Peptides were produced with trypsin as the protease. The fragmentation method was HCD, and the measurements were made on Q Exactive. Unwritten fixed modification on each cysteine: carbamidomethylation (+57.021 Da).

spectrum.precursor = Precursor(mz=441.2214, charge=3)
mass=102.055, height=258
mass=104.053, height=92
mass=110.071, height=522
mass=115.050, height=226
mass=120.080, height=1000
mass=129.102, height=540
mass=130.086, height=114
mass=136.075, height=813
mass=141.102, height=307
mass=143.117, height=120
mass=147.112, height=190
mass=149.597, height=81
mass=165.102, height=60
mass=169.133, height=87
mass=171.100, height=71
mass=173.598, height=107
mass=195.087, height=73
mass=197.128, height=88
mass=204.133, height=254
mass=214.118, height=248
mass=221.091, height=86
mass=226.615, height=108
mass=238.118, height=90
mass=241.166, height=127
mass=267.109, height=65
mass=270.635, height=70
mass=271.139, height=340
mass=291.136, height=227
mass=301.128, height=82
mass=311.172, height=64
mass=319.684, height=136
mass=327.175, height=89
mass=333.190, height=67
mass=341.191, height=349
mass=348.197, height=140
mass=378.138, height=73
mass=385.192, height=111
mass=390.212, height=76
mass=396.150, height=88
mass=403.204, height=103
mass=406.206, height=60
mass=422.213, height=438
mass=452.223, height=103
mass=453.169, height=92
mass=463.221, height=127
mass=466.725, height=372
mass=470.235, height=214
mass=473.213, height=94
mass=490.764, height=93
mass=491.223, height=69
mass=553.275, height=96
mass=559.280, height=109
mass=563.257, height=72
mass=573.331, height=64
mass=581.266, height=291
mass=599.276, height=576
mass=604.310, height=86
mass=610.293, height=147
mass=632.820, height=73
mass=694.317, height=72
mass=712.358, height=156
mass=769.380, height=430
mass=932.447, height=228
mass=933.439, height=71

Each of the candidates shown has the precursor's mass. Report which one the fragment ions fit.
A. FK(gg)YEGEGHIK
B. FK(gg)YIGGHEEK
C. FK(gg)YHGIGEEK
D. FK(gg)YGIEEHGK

D

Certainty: 99%
Identified fragments: E immonium 102.055 | H immonium 110.071 | F immonium 120.080 | y1-H2O 129.102 | y1-NH3 130.086 | Y immonium 136.075 | y1 147.112 | y3++ 171.100 | int. HG 195.087 | y2 204.133 | int. YG 221.091 | y4-H2O++ 226.615 | int. EH 267.109 | y5-H2O++ 291.136 | y3 341.191 | int. EEH-H2O 378.138 | y7++ 385.192 | b2 390.212 | int. EEH 396.150 | int. K(gg)Y 406.206 | y4-H2O 452.223 | int. EEHG 453.169 | y8++ 466.725 | y4 470.235 | b3 553.275 | y5-H2O 581.266 | y5 599.276 | b4 610.293 | y6 712.358 | y7 769.380 | y8 932.447